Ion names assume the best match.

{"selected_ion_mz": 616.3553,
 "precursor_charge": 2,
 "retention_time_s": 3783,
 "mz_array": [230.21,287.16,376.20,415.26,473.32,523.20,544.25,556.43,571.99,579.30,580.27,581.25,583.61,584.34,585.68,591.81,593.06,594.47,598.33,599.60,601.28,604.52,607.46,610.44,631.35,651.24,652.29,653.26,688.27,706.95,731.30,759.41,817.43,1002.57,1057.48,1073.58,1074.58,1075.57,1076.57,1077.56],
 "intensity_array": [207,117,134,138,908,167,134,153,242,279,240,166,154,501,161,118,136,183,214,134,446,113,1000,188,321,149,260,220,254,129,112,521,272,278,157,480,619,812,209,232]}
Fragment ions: 376.20 [y1] | 473.32 [y2] | 544.25 [y3] | 631.35 [y4] | 817.43 [y6] | 287.16 [b1] | 415.26 [b2] | 601.28 [b4] | 688.27 [b5] | 759.41 [b6] | 607.46 [prec-H2O^2+]
Likeliest peptide: [TMT6plex]-GQGESAPK[TMT6plex] (confidence 0.99)
Elemental formula: C47[13C]8H92N12[15N]2O17
Calculated mass: 1230.6974 Da
Precursor mass error: -1.1 ppm
Share of listed intensity explained: 38%
Organism: Rattus norvegicus
Measured neutral mass: 1230.696 Da

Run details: The material is from Rattus norvegicus. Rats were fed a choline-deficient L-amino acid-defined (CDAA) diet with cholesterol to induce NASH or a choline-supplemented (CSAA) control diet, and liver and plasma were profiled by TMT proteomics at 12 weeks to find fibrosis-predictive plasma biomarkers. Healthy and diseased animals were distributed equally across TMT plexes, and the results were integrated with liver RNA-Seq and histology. Experimental condition: strain: Han Wistar (RjHan:WI); time: 12 weeks on diet; diet: CDAA and CSAA animals mixed in one TMT plex. The enzyme used for digestion was trypsin. Which instrument and fragmentation? Orbitrap Fusion Lumos and CID. Low-resolution MS/MS; allow 0.5 m/z on fragment masses.